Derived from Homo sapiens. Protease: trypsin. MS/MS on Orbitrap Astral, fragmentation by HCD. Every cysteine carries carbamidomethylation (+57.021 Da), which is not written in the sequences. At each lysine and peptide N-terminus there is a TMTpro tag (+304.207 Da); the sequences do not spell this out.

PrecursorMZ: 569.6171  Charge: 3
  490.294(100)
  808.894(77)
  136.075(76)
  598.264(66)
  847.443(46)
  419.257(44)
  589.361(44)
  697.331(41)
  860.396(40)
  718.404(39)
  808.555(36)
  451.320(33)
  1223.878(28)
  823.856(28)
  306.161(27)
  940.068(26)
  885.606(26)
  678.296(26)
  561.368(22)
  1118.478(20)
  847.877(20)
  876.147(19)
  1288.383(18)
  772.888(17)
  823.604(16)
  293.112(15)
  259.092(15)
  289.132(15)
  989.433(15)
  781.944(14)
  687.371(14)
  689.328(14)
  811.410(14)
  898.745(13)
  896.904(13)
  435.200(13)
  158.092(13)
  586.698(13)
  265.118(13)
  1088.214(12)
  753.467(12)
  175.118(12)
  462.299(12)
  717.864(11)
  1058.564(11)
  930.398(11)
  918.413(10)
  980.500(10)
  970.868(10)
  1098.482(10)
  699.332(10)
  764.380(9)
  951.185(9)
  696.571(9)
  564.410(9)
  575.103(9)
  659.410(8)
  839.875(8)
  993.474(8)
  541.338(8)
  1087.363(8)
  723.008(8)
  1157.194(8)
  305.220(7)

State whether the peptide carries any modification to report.
None to report.

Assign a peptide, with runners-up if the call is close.
NAVEEYVYEMR
Posterior probability: 99%

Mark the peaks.
- 175.12: y1
- 306.16: y2
- 435.20: y3
- 598.26: y4
- 697.33: y5
- 860.40: y6
- 989.43: y7
- 1118.48: y8
- 419.26: b1
- 490.29: b2
- 589.36: b3
- 718.40: b4
- 847.44: b5
- 158.09: y1-NH3
- 289.13: y2-NH3
- 993.47: b6-NH3
- 462.30: a2
- 561.37: a3
- 259.09: int. EE
- 265.12: int. EY-CO
- 293.11: int. EY
- 136.08: imm(Y)